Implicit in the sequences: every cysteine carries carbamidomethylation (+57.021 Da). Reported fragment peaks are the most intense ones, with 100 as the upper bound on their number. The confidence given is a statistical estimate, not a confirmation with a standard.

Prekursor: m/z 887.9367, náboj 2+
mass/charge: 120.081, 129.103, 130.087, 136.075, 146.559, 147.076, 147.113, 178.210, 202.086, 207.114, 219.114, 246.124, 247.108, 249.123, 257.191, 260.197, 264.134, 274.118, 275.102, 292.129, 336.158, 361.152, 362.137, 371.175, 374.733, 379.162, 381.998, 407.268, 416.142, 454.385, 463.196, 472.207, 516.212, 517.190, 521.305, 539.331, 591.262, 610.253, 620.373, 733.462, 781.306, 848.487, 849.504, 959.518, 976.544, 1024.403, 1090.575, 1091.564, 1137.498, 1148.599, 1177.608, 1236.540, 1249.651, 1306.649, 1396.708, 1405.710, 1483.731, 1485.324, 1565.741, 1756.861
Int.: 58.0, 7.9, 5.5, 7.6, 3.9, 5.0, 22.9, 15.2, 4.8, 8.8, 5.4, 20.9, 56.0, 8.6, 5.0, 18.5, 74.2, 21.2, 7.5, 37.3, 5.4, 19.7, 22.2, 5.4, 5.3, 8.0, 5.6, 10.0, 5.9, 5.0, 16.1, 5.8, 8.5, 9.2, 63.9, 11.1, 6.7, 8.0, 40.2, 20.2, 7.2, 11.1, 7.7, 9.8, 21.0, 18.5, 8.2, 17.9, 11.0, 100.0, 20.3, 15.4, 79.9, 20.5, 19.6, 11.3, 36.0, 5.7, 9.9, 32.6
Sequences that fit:
* QYSFTGDQDIVNFIK (confidence 99%)
Modifications: none
Chemical formula: C81H119N19O26
Precursor neutral mass: 1773.859 Da
Marked peaks:
  147.113 y1
  260.197 y2
  407.268 y3
  521.305 y4
  620.373 y5
  733.462 y6
  848.487 y7
  976.544 y8
  1091.564 y9
  1148.599 y10
  1249.651 y11
  1396.708 y12
  1483.731 y13
  292.129 b2
  379.162 b3
  129.103 y1-18
  130.087 y1-17
  959.518 y8-17
  274.118 b2-18
  275.102 b2-17
  361.152 b3-18
  362.137 b3-17
  610.253 b5-17
  781.306 b7-18
  1024.403 b9-18
  1137.498 b10-18
  1236.540 b11-18
  264.134 a2
  249.123 internal FT
  336.158 internal SFT
  416.142 internal GDQD
  472.207 internal DQDI
  120.081 immonium F
  136.075 immonium Y

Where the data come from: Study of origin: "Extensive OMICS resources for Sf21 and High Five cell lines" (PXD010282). The study's record names Spodoptera frugiperda and Trichoplusia ni. Sample conditions: strain: High Five; material: cells; extract: tryptic peptides, high pH reversed-phase prefractionated; method: MaxQuant Andromeda peak list, HCD FTMS. Enzymatic digestion was performed using trypsin. Note that fragments of known charge are reported as if singly charged.